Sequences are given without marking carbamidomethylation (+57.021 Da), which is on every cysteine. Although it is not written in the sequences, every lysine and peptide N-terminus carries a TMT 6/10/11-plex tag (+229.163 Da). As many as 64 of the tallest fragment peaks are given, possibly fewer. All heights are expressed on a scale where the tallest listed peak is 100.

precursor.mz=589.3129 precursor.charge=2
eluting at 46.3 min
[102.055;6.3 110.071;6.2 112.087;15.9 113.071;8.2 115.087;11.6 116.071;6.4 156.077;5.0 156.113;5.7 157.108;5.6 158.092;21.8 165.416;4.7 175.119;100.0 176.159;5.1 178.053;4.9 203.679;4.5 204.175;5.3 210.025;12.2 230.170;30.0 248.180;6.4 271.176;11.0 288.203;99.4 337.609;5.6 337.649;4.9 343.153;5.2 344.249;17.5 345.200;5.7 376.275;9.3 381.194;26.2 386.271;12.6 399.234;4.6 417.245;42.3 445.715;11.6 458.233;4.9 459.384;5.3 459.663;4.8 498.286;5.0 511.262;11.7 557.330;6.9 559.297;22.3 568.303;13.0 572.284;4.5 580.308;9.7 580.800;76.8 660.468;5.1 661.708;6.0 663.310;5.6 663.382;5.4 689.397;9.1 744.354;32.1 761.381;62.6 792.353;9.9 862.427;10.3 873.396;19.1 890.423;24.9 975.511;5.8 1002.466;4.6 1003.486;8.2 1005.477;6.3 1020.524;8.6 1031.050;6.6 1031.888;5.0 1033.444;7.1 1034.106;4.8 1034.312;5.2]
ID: REMDELR (very high)
Monoisotopic mass: 1176.6124 Da
Backbone bonds with an ion: 5 of 6
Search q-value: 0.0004
From protein: Coiled-coil domain-containing protein 25 (Ccdc25, Q78PG9)
Protein positions: 178-184
Precursor neutral mass: 1176.611 Da
Order not shown by the fragments: M3-D4
Ions assigned: [(102.06, "Imm-E"), (112.09, "Imm-R-NH3"), (157.11, "y(1)-H2O"), (158.09, "y(1)-NH3"), (175.12, "y(1)"), (230.17, "cleaved tag"), (271.18, "y(2)-NH3"), (288.20, "y(2)"), (381.19, "b(4)^2"), (386.27, "b(1)"), (399.23, "y(3)-H2O"), (417.25, "y(3)"), (445.72, "b(5)^2"), (498.29, "b(2)-NH3"), (580.31, "p-H2O^2"), (580.80, "p-NH3^2"), (663.31, "y(5)"), (744.35, "b(4)-NH3"), (761.38, "b(4)"), (792.35, "y(6)"), (862.43, "a(5)"), (873.40, "b(5)-NH3"), (890.42, "b(5)")]

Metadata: Species sampled: Mus musculus. Enzymatic digestion was performed using trypsin. The instrument was Q Exactive, and the fragmentation method was HCD.